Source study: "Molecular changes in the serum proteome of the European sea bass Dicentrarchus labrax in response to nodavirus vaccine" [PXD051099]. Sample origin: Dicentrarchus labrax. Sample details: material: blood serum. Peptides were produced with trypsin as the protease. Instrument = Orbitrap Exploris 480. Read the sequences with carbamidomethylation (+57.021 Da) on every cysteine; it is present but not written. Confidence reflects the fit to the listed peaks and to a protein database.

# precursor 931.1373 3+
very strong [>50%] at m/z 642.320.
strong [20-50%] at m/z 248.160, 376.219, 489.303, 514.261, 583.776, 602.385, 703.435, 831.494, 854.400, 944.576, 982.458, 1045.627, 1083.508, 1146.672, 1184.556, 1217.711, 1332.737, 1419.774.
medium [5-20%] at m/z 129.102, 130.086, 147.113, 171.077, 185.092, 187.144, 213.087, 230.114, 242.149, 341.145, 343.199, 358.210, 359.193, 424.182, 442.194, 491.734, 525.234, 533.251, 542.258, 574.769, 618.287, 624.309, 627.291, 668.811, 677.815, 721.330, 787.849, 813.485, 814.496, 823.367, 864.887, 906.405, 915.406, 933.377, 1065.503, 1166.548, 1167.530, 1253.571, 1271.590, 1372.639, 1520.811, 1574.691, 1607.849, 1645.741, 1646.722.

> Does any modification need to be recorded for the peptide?
No, there is none to report.

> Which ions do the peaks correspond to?
m/z 147.11: y(1)+ +K
m/z 248.16: y(2)+ +T
m/z 376.22: y(3)+ +Q
m/z 489.30: y(4)+ +L
m/z 602.39: y(5)+ +L
m/z 703.44: y(6)+ +T
m/z 831.49: y(7)+ +Q
m/z 944.58: y(8)+ +L
m/z 1045.63: y(9)+ +T
m/z 1146.67: y(10)+ +T
m/z 1217.71: y(11)+ +A
m/z 1332.74: y(12)+ +D
m/z 1419.77: y(13)+ +S
m/z 1520.81: y(14)+ +T
m/z 1607.85: y(15)+ +S
m/z 514.26: b(4)+
m/z 642.32: b(5)+ +Q
m/z 854.40: b(7)+ +PD
m/z 982.46: b(8)+ +Q
m/z 491.73: b(8)++
m/z 1083.51: b(9)+ +T
m/z 542.26: b(9)++
m/z 1184.56: b(10)+ +T
m/z 1271.59: b(11)+ +S
m/z 1372.64: b(12)+ +T
m/z 1574.69: b(14)+ +SD
m/z 787.85: b(14)++
m/z 1645.74: b(15)+ +A
m/z 823.37: b(15)++
m/z 129.10: y(1)-H2O+
m/z 130.09: y(1)-NH3+
m/z 358.21: y(3)-H2O+
m/z 359.19: y(3)-NH3+
m/z 813.49: y(7)-H2O+
m/z 624.31: b(5)-H2O+
m/z 1065.50: b(9)-H2O+
m/z 533.25: b(9)-H2O++
m/z 1166.55: b(10)-H2O+
m/z 1167.53: b(10)-NH3+
m/z 583.78: b(10)-H2O++
m/z 1253.57: b(11)-H2O+
m/z 627.29: b(11)-H2O++
m/z 677.82: b(12)-H2O++
m/z 721.33: b(13)-H2O++
m/z 864.89: b(16)-H2O++
m/z 915.41: b(17)-H2O++
m/z 185.09: internal-PD-CO
m/z 213.09: internal-PD
m/z 230.11: internal-QT
m/z 242.15: internal-LQ
m/z 341.15: internal-QPD
m/z 343.20: internal-TLQ
m/z 442.19: internal-PDQT

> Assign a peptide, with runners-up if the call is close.
ERVEQPDQTTSTSDATTLQTLLQTK - confident

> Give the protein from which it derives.
B30.2/SPRY domain-containing protein (si:ch211-14a17.10, A0A8P4GA14), residues 396 to 420.

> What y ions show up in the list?
y1, y2, y3, y4, y5, y6, y7, y8, y9, y10, y11, y12, y13, y14 and y15.